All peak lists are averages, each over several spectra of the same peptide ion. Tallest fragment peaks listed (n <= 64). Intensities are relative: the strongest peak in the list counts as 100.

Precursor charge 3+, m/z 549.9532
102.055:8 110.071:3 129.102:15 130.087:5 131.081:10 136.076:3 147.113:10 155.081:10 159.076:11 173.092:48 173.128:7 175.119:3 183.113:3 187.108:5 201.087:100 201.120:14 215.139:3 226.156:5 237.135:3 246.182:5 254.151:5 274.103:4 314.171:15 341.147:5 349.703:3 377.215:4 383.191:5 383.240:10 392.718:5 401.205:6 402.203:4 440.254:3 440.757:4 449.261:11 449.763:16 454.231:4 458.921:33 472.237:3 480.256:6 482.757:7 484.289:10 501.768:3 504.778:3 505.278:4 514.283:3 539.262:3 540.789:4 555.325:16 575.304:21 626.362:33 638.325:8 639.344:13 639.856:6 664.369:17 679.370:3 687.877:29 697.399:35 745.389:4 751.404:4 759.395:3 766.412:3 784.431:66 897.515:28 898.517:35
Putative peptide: SADPKFSRPVADTTR (very strong)
Modified residues: none
Intensity explained: 19%
Backbone bonds with an ion: 8 of 14
Species: Escherichia coli
Residues the ladder does not order: S1-A2, S7-R8, P9-D12
Fragment matches:
mz,ion
175.12,y(1)
377.22,y(3)
759.40,y(7)
501.77,y(9)^2+
575.30,y(10)^2+
639.34,y(11)^2+
687.88,y(12)^2+
458.92,y(12)^3+
745.39,y(13)^2+
159.08,b(2)
274.10,b(3)
679.37,y(12)-17^2+
131.08,a(2)
639.86,y(11)^2+ isotope

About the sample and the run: The sample was taken from Escherichia coli. Spectra were acquired by HCD fragmentation.